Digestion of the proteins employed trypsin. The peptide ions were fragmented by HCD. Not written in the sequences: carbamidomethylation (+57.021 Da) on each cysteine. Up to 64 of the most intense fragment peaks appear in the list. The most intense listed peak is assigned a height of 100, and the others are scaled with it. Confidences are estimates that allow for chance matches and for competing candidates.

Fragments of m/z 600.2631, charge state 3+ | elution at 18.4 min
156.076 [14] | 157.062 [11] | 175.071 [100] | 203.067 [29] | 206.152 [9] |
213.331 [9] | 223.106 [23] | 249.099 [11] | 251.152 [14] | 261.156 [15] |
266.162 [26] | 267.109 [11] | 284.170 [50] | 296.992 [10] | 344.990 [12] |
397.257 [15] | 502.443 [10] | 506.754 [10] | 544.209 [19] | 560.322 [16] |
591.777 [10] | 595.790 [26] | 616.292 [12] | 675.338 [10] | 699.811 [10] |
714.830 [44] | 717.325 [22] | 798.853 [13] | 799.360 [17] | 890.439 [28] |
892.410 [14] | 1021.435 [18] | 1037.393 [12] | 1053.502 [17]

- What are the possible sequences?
  #1 DSYNEHYTNDYIHK - very high

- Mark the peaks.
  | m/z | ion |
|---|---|
| 175.071 | a2 |
| 203.067 | b2 |
| 249.099 | internal EH-H2O |
| 251.152 | internal IH |
| 266.162 | y2-H2O |
| 267.109 | internal EH |
| 284.170 | y2 |
| 397.257 | y3 |
| 560.322 | y4 |
| 595.790 | y9(2+) |
| 675.338 | y5 |
| 717.325 | y11(2+) |
| 798.853 | y12(2+) |
| 799.360 | y12(2+) 13C |
| 890.439 | y7 |
| 1053.502 | y8 |

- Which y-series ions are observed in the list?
  y2, y3, y4, y5, y7, y8, y9, y11 and y12.

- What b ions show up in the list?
  b2.

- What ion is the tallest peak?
  m/z 175.071 corresponds to a2, i.e. the first 2 residues (DS), charge 1+, minus CO.

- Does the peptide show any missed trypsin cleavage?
  No.